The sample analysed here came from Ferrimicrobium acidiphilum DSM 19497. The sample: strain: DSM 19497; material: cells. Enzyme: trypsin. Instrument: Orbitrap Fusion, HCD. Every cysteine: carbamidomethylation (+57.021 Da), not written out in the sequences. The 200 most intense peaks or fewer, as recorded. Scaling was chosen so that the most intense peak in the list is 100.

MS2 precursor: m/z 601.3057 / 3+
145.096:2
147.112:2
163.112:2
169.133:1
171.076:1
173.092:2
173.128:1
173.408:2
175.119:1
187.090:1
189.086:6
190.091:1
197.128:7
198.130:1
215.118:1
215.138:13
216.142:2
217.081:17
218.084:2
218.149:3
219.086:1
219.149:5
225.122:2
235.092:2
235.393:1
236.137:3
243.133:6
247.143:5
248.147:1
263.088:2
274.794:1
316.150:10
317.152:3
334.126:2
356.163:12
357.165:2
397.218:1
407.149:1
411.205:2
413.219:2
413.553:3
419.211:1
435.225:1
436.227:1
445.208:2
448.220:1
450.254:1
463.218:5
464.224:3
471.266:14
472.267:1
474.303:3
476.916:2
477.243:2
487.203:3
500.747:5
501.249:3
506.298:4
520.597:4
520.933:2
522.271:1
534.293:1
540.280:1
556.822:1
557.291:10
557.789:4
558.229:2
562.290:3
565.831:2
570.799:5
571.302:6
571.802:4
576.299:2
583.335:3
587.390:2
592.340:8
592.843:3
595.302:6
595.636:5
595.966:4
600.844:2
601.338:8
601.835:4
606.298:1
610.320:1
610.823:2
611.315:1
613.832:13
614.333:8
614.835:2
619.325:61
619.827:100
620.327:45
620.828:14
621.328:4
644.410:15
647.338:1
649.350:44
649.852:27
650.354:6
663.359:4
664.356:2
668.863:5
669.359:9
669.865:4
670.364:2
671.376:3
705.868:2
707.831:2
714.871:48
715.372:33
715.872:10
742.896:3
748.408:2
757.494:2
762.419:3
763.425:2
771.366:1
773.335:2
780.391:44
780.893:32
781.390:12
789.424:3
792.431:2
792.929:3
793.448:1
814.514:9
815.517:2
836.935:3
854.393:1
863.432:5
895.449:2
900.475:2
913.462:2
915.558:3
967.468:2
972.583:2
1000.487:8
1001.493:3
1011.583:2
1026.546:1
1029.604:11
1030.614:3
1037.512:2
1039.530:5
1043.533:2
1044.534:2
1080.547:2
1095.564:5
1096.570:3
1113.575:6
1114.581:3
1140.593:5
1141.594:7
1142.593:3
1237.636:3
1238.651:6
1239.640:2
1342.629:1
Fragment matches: nothing assigned
Potential peptides: no peptide assigned
Precursor neutral mass: 1800.895 Da